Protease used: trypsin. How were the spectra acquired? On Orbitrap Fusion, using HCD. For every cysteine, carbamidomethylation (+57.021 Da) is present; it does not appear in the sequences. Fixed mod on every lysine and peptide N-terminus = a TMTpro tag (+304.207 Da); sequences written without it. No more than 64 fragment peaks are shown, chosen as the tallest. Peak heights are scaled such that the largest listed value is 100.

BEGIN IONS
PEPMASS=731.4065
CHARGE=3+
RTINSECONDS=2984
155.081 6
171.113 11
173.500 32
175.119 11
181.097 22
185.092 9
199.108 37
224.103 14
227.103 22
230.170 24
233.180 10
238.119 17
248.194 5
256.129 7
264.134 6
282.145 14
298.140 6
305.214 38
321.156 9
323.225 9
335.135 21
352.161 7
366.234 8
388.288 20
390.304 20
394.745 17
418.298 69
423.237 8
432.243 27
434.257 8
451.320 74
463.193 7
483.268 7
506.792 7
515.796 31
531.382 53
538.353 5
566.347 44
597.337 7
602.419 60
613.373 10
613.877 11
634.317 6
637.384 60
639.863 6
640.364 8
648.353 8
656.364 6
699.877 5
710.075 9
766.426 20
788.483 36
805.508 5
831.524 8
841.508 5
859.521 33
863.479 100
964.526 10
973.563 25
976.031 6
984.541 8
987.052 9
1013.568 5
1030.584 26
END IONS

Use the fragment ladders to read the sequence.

A precursor at m/z 731.4065 with charge 3+ means a neutral mass of 2191.198 Da.

y fragments, read from the C-terminus, starting with one water and one proton (19.018):
y1 451.320: +432.302 = K(+304.21)
y2 566.347: +115.027 = D
y3 637.384: +71.037 = A
y4 766.426: +129.042 = E
y5 863.479: +97.053 = P
y6 964.526: +101.047 = T
Step from the final y ion to the whole peptide (MH+): 1227.68 = a stretch that the mass alone does not identify

From the N-terminus, the b series, with one proton (1.007) as its origin:
b1 418.298: +417.291 = L/I with the terminal +304.21
b2 531.382: +113.084 = L/I
b3 602.419: +71.037 = A
b(n) 788.483: +186.064 = a gap that fits W, or A + D, or E + G (order open)
b(n) 859.521: +71.038 = A
b(n) 973.563: +114.042 = N
b(n) 1030.584: +57.021 = G

From b 1030.584, y 964.526 and the neutral mass: 198.10 = a gap that fits P + T (order open)

Reading, N- to C-terminus: LLA[186.064]ANG[198.10]TPEADK (unresolved stretches are given as masses). Any L could be I.

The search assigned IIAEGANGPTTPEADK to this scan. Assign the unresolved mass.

- EG: calculated 186.064, observed 186.064
- PT: calculated 198.100, observed 198.10
The whole peptide comes to 2191.198 Da, against 2191.198 measured.

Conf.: 99%
Annotated peaks: int(GP) = 155.081 | int(PT-CO) = 171.113 | int(PT-H2O) = 181.097 | int(PT) = 199.108 | int(PE) = 227.103 | int(GPT-H2O) = 238.119 | int(GPT) = 256.129 | int(PEA) = 298.140 | tag ion = 305.214 | a1 = 390.304 | b1 = 418.298 | y5-H2O 2+ = 423.237 | y5 2+ = 432.243 | y1 = 451.320 | b2 = 531.382 | y2 = 566.347 | b3 = 602.419 | y3 = 637.384 | y4 = 766.426 | b5 = 788.483 | a6 = 831.524 | b6-H2O = 841.508 | b6 = 859.521 | y5 = 863.479 | y6 = 964.526 | b7 = 973.563 | b8 = 1030.584